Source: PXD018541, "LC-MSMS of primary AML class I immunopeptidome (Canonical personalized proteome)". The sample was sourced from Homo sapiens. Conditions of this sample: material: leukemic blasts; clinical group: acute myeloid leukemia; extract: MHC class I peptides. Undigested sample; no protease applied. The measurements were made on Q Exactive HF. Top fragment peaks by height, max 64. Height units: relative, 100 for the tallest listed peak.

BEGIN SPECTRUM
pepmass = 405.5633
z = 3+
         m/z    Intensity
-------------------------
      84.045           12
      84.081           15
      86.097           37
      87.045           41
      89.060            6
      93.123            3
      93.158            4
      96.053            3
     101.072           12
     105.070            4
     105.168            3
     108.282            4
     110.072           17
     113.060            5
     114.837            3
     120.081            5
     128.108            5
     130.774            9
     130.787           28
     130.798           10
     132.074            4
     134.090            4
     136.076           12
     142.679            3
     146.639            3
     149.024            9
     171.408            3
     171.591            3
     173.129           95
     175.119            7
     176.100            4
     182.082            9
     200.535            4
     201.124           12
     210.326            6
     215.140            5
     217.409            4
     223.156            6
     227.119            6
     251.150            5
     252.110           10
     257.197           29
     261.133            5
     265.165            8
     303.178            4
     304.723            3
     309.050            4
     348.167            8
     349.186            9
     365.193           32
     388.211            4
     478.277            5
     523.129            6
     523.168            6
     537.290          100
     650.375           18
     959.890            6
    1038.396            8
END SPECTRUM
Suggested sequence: TVINHIPHQR 98%
Calculated mass: 1213.6680 Da
Error: +0.1 ppm
Explained intensity: 53%
Cleavages seen: 5 of 9
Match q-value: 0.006
Organism: Homo sapiens
Measured neutral mass: 1213.668 Da
Explained peaks: Imm-Q-NH3 84.045, Imm-L/I 86.097, Imm-Q 101.072, Imm-H 110.072, a2 173.129, y1 175.119, b2 201.124, internal-HI-CO 223.156, internal-HI 251.150, internal-NH 252.110, y2 303.178, internal-INH 365.193, internal-INHI 478.277, y4 537.290, y5 650.375